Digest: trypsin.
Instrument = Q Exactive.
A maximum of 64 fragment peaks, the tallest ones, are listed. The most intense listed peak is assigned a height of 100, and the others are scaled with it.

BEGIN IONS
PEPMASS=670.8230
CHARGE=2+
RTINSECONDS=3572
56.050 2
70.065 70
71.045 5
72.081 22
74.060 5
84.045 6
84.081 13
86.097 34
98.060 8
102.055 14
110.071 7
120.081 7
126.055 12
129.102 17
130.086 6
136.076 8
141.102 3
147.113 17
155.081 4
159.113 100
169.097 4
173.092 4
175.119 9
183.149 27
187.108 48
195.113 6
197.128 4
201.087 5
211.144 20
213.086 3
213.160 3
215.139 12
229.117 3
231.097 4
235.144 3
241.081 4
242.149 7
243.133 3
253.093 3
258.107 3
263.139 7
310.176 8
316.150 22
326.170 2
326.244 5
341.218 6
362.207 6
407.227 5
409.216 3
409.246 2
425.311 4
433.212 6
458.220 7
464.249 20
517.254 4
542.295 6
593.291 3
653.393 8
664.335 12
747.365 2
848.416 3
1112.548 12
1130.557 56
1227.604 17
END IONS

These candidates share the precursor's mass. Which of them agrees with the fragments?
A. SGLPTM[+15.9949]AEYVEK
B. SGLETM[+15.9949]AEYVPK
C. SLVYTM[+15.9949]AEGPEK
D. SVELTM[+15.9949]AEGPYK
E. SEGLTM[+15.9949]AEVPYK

Best fit: D
b and y ions matched to peaks: 1 for A, 1 for B, 1 for C, 8 for D and 3 for E.

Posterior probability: 0.99
Peaks accounted for:
* 70.07 = immonium P
* 72.08 = immonium V
* 74.06 = immonium T
* 84.05 = immonium E-18
* 84.08 = immonium K-17
* 86.10 = immonium L/I
* 102.06 = immonium E
* 129.10 = y1-18
* 130.09 = y1-17
* 136.08 = immonium Y
* 147.11 = y1
* 155.08 = int. GP
* 159.11 = a2
* 169.10 = b2-18
* 173.09 = int. AE-28
* 187.11 = b2
* 197.13 = int. LT-18
* 201.09 = int. AE
* 215.14 = int. LT
* 229.12 = int. VE
* 243.13 = int. EL
* 258.11 = int. AEG
* 310.18 = y2
* 316.15 = b3
* 407.23 = y3
* 433.21 = int. LTM[+15.9949]A
* 464.25 = y4
* 593.29 = y5
* 664.34 = y6
* 747.37 = y7-64
* 848.42 = y8-64